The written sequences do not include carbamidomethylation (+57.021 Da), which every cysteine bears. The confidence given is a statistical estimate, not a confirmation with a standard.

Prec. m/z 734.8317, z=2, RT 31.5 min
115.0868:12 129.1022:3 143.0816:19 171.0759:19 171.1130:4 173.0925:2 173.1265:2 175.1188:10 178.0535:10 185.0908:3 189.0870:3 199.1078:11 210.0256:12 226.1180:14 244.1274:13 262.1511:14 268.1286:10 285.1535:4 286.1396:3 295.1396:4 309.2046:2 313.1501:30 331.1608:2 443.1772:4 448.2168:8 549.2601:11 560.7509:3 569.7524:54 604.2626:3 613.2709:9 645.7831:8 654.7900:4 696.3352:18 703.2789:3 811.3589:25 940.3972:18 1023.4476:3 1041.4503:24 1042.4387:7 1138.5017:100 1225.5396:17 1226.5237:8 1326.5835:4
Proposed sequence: AATSPTEDFTGESR
Certainty: firm, 99%
Next best: none
PTMs: none; Molecular formula: C60H93N17O26; Monoisotopic mass: 1467.6478 Da; Explained intensity: 88%; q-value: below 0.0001; From protein: Alpha-ketoglutarate decarboxylase (kgd, A0A9R0P5B5); Stretches of unproven order: G11-E12
Fragment matches: 115.09 a2; 143.08 b2; 171.08 TS-H2O internal; 171.11 PT-CO internal; 173.09 AT internal; 175.12 y1; 185.09 SP internal; 189.09 TS internal; 199.11 PT internal; 226.12 b3-H2O; 244.13 b3; 262.15 y2; 268.13 TSP-H2O internal; 286.14 TSP internal; 313.15 b4-H2O; 331.16 b4; 443.18 PTED internal; 448.22 y4; 549.26 y5; 560.75 y10-H2O 2+; 569.75 y10 2+; 604.26 y11-H2O 2+; 613.27 y11 2+; 654.79 y12-H2O 2+; 696.34 y6; 811.36 y7; 940.40 y8; 1023.45 y9-H2O; 1041.45 y9; 1138.50 y10; 1225.54 y11; 1326.58 y12

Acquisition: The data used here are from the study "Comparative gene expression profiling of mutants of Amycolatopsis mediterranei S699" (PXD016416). Species: Amycolatopsis mediterranei S699. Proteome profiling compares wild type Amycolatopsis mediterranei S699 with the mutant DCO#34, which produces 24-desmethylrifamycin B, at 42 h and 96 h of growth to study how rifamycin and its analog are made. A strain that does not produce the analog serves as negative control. Experimental condition: material: cells. Digested with trypsin. The mass spectrometer was Q Exactive.